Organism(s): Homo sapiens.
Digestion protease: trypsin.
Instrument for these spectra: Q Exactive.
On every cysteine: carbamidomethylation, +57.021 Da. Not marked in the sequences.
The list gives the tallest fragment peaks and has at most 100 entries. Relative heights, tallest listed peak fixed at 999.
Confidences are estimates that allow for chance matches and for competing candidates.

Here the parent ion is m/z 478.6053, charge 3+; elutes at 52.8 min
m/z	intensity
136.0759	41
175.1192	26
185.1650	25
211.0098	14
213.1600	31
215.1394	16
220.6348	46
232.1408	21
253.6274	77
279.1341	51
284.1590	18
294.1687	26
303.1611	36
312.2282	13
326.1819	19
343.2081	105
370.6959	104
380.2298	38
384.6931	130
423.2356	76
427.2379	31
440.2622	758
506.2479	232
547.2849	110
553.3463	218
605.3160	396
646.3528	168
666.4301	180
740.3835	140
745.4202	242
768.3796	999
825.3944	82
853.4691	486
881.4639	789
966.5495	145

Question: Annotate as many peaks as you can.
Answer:
y1 +R	175.1192
y3 +PA	343.2081
y4 +P	440.2622
y4^2+	220.6348
y5 +L	553.3463
y6 +L	666.4301
b2 +HR	294.1687
b4 +PD	506.2479
b4^2+	253.6274
b5 +V	605.3160
b5^2+	303.1611
b6 +Y	768.3796
b6^2+	384.6931
b7 +L	881.4639
y3-NH3	326.1819
y4-NH3	423.2356
a6	740.3835
a7	853.4691
immonium Y	136.0759

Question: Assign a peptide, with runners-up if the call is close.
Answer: HRPDVYLLPPAR
Est. probability: 99%